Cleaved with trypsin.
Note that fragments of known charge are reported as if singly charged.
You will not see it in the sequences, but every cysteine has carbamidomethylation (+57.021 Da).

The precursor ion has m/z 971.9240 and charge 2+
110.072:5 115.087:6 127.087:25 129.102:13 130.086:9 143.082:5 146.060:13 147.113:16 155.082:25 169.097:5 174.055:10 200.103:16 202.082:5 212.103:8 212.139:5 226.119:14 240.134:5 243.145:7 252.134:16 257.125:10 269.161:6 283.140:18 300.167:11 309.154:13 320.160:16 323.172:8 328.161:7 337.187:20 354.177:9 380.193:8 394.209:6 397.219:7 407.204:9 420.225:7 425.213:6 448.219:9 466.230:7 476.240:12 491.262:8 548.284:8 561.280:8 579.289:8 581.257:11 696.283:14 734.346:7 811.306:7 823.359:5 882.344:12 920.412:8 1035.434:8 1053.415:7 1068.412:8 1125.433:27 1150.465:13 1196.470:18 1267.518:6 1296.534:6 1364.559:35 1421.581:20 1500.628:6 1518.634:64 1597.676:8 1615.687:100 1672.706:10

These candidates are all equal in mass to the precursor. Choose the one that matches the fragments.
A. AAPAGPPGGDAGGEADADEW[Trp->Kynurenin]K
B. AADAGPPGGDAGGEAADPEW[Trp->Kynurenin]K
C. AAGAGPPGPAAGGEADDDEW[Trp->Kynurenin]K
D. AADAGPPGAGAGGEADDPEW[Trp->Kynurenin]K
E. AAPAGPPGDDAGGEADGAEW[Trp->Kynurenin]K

Option: C; peptide: AAGAGPPGPAAGGEADDDEW[Trp->Kynurenin]K. The b and y ion matches total 7 for A, 4 for B, 21 for C, 4 for D and 7 for E.

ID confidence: 0.90
Explained peaks: a2+ = 115.087 | internal-GP-CO = 127.087 | y1-H2O+ = 129.102 | y1-NH3+ = 130.086 | b2+ = 143.082 | y1+ = 147.113 | internal-GP = 155.082 | internal-PA = 169.097 | b3+ = 200.103 | internal-AGP = 226.119 | internal-PAA = 240.134 | internal-GPP = 252.134 | internal-AGAG = 257.125 | internal-GAGP = 283.140 | a5+ = 300.167 | internal-GPPG = 309.154 | y2-NH3+ = 320.160 | internal-AGPP = 323.172 | b5+ = 328.161 | y2+ = 337.187 | internal-PAAGG = 354.177 | internal-PGPAA = 394.209 | a6+ = 397.219 | b6-H2O+ = 407.204 | internal-PPGPA = 420.225 | b6+ = 425.213 | y3-H2O+ = 448.219 | y3+ = 466.230 | internal-PPGPAA = 491.262 | b8-H2O+ = 561.280 | b8+ = 579.289 | y4+ = 581.257 | y5+ = 696.283 | y6+ = 811.306 | y7+ = 882.344 | y9+ = 1068.412 | y10+ = 1125.433 | y11+ = 1196.470 | y12+ = 1267.518 | y13+ = 1364.559 | y14+ = 1421.581 | y15-H2O+ = 1500.628 | y15+ = 1518.634 | y16-H2O+ = 1597.676 | y16+ = 1615.687 | y17+ = 1672.706